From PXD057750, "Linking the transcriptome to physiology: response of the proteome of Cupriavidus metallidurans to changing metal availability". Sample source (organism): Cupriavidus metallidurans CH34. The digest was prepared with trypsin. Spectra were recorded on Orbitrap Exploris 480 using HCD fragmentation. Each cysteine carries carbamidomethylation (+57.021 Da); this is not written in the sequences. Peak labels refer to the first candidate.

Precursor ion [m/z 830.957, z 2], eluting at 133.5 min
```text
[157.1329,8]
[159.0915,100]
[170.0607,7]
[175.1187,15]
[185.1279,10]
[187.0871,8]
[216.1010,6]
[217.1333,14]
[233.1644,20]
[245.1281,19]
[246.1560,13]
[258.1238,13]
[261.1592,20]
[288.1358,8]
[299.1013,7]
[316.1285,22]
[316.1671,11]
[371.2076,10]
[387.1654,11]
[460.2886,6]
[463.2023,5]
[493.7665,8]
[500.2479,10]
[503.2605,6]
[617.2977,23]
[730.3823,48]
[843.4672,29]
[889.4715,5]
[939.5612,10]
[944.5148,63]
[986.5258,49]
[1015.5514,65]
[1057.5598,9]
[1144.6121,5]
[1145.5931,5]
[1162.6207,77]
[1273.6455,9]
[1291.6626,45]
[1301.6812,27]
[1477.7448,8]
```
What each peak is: 175.1187: y1; 246.1560: y2; 460.2886: y4; 889.4715: y9; 986.5258: y10; 493.7665: y10^2; 1057.5598: y11; 1301.6812: y13; 261.1592: b2; 233.1644: a2; 316.1671: internal-PFA
Proposed peptides:
  FIVPFAPGGVTDLTAR: 0.99
Matched intensity: 22%; Backbone bonds with an ion: 8 of 15; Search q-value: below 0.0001; Observed mass: 1659.899 Da
Likely also present: LAWEFATILNQEAR (2+), giving 185.1279: b2; 371.2076: b3; 500.2479: b4; 617.2977: y5; 730.3823: y6; 843.4672: y7; 944.5148: y8; 1015.5514: y9; 1162.6207: y10; 1291.6626: y11; 1477.7448: y12